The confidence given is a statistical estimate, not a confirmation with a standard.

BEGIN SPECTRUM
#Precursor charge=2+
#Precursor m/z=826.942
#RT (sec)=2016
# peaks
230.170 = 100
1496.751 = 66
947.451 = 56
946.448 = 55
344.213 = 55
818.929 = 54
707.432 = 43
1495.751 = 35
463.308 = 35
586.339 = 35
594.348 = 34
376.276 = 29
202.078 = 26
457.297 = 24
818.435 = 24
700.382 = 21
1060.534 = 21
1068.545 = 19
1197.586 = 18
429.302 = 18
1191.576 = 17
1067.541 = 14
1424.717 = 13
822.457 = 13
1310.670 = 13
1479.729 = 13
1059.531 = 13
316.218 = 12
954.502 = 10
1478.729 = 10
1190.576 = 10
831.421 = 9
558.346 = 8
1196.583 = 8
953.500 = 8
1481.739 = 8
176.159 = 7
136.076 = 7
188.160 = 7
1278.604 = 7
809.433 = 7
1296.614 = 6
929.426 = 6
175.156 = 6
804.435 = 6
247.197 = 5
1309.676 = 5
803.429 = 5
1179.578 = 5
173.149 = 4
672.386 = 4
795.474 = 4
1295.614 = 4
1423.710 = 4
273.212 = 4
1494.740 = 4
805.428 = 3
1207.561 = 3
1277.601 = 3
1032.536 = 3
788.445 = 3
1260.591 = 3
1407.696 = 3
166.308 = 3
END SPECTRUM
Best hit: [TMT6plex]-NLENMDIMSK[TMT6plex], 99%
Formula: C64[13C]8H123N15[15N]2O22S2; Matched intensity: 60%; Neutral mass: 1651.869 Da; Order not shown by the fragments: none
Peak assignments:
intact tag	230.170
a1	316.218
b1	344.213
y1	376.276
a2	429.302
b2	457.297
y2	463.308
a3	558.346
b3	586.339
y3	594.348
a4	672.386
b4	700.382
y4	707.432
a5	803.429
y5-NH3	805.428
parent-NH3^2	818.435
y5	822.457
b5	831.421
b6-NH3	929.426
b6	946.448
b6 13C	947.451
y6	953.500
b7	1059.531
y7	1067.541
b8	1190.576
y8	1196.583
b9	1277.601
y9	1309.676

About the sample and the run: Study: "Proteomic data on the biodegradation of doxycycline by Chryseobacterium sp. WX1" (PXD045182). The sample analysed here came from Chryseobacterium sp. P567. Proteolytic enzyme: trypsin. The fragmentation method was HCD, and the measurements were made on Orbitrap Exploris 480.